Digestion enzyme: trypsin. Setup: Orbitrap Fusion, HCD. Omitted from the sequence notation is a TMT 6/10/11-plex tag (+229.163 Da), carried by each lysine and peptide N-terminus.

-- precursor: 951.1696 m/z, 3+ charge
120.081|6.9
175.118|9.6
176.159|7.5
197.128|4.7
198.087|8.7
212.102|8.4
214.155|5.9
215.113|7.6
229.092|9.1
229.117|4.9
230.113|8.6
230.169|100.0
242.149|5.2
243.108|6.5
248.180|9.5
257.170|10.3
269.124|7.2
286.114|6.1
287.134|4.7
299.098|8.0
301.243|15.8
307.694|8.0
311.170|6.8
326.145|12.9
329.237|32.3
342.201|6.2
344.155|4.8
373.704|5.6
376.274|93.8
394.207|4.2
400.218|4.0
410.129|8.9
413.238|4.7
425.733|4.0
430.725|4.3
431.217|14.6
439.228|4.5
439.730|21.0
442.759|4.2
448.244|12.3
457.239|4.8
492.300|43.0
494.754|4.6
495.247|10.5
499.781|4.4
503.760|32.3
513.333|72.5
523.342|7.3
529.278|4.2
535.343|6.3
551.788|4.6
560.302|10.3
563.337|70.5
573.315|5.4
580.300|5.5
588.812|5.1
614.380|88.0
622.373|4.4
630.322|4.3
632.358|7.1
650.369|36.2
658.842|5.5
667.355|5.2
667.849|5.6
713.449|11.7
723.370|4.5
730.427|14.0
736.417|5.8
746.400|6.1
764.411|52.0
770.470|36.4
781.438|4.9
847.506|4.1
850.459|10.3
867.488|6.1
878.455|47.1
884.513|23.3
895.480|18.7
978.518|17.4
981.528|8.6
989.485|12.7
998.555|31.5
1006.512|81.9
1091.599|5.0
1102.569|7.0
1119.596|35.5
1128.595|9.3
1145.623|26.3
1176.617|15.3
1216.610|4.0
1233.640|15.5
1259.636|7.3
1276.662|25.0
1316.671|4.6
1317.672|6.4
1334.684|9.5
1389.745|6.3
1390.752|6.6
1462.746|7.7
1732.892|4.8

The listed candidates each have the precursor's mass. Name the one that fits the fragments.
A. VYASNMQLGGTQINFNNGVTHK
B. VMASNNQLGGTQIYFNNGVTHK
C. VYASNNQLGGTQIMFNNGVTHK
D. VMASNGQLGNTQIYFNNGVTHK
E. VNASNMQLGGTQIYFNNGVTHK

Candidate C, VYASNNQLGGTQIMFNNGVTHK.

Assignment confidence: 99%
Fragment ions: 120.081 = immonium F; 212.102 = int. TQ-H2O; 214.155 = int. QL-CO; 215.113 = int. NQ-CO; 229.092 = int. NN; 230.113 = int. TQ; 230.169 = whole tag; 242.149 = int. QL; 243.108 = int. NQ; 257.170 = y2++; 269.124 = int. GTQ-H2O; 286.114 = int. NNG; 287.134 = int. GTQ; 301.243 = a1; 307.694 = y3++; 329.237 = b1; 344.155 = int. GGTQ; 376.274 = y1; 400.218 = int. GTQI; 442.759 = y6++; 492.300 = b2; 499.781 = y7++; 513.333 = y2; 535.343 = a3; 563.337 = b3; 573.315 = y8++; 614.380 = y3; 622.373 = a4; 630.322 = y9-NH3++; 632.358 = b4-H2O; 650.369 = b4; 713.449 = y4; 736.417 = a5; 746.400 = b5-H2O; 764.411 = b5; 770.470 = y5; 850.459 = a6; 867.488 = y6-NH3; 878.455 = b6; 884.513 = y6; 978.518 = y16-H2O++; 981.528 = y7-NH3; 989.485 = b7-NH3; 998.555 = y7; 1006.512 = b7; 1091.599 = a8; 1102.569 = b8-NH3; 1119.596 = b8; 1128.595 = y8-NH3; 1145.623 = y8; 1176.617 = b9; 1216.610 = b10-NH3; 1233.640 = b10; 1259.636 = y9-NH3; 1276.662 = y9; 1316.671 = b11-H2O; 1317.672 = b11-H2O isotope; 1334.684 = b11; 1389.745 = y10; 1390.752 = y10 isotope; 1462.746 = b12; 1732.892 = y14